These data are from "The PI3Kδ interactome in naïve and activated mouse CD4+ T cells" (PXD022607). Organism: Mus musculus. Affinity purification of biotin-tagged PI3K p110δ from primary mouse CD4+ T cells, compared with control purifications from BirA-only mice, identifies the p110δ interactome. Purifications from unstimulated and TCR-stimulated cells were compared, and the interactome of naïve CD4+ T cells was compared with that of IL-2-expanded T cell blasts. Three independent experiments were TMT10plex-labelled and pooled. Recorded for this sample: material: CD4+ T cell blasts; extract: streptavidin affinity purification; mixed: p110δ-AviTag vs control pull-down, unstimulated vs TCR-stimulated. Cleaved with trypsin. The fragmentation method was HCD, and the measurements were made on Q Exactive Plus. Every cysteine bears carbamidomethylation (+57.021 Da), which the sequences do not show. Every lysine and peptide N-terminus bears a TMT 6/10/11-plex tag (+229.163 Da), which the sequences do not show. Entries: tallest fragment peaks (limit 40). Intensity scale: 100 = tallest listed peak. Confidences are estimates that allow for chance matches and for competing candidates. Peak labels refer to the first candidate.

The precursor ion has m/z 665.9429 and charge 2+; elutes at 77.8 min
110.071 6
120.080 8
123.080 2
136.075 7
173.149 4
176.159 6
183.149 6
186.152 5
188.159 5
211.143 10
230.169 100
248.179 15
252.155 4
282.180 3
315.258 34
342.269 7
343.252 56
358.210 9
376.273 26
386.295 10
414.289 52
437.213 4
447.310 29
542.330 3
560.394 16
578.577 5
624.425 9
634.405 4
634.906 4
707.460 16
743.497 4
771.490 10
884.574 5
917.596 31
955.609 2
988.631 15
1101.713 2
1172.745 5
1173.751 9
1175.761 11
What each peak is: 376.273 y1, 447.310 y2, 560.394 y3, 707.460 y4, 917.596 y6, 988.631 y7, 343.252 b1, 414.289 b2, 624.425 b4, 771.490 b5, 884.574 b6, 955.609 b7, 315.258 a1, 386.295 a2, 743.497 a5, 183.149 int(PL-28), 211.143 int(PL), 282.180 int(APL), 358.210 int(PLF), 542.330 int(PLFLA), 120.080 imm. F, 230.169 intact tag
Candidates:
1. IAPLFLAK, probability 99%
PTMs: only the fixed ones | Mass error: -5.8 ppm | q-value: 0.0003 | Observed mass: 1329.871 Da | Stretches of unproven order: P3-L4